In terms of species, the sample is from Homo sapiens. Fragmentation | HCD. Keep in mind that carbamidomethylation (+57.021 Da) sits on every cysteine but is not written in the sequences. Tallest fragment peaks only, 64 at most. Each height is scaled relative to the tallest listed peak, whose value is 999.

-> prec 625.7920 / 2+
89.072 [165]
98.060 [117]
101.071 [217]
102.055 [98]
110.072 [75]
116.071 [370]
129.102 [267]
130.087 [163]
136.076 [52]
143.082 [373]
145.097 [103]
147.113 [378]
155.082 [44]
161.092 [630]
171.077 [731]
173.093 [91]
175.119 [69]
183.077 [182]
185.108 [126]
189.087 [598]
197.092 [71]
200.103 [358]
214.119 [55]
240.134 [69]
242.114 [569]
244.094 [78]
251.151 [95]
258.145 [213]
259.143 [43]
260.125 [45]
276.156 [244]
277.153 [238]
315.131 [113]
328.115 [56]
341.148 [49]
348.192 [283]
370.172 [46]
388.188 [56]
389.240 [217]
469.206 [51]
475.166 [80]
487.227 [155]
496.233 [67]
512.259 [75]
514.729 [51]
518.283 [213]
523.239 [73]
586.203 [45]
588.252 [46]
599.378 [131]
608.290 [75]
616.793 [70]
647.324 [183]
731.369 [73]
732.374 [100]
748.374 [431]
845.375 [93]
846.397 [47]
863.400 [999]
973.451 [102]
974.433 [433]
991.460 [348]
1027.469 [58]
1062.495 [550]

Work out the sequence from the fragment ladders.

The precursor has m/z 625.7920 and charge 2+, which gives a neutral mass of 1249.569 Da.

y ions read from the C-terminal end; the starting point is water plus a proton (19.018):
y1 147.113: +128.095 = K
y2 276.156: +129.043 = E
y3 389.240: +113.084 = L/I
y4 518.283: +129.043 = E
y5 647.324: +129.041 = E
y6 748.374: +101.050 = T
y7 863.400: +115.026 = D
y8 991.460: +128.060 = Q
y9 1062.495: +71.035 = A
End of the y ladder to MH+: 188.08 = possibly G + M, or S + T

b series, read from the N-terminus, starting from a proton (1.007):
b2 189.087: +188.080 = possibly G + M, or S + T
b3 260.125: +71.038 = A
b4 388.188: +128.063 = Q

Together the steps give [gap 188.080]AQDTEELEK, with each open stretch written as its mass. Each L may be isoleucine.

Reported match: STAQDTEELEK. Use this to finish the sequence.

188.080 Da is ST, whose residues add up to 188.080.
Whole peptide: calculated 1249.567 Da, measured 1249.569.

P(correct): 0.99
What each peak is: 101.07 immonium Q | 102.06 immonium E | 129.10 y1-H2O | 130.09 y1-NH3 | 145.10 int(TA-CO) | 147.11 y1 | 155.08 int(TA-H2O) | 161.09 a2 | 171.08 b2-H2O | 173.09 int(TA) | 189.09 b2 | 200.10 int(AQ) | 242.11 b3-H2O | 244.09 int(QD) | 258.15 y2-H2O | 260.13 b3 | 276.16 y2 | 315.13 int(AQD) | 370.17 b4-H2O | 388.19 b4 | 389.24 y3 | 475.17 int(DTEE) | 487.23 y8-H2O^2 | 496.23 y8^2 | 518.28 y4 | 523.24 y9-NH3^2 | 616.79 precursor-H2O^2 | 647.32 y5 | 748.37 y6 | 863.40 y7 | 973.45 y8-H2O | 974.43 y8-NH3 | 991.46 y8 | 1062.50 y9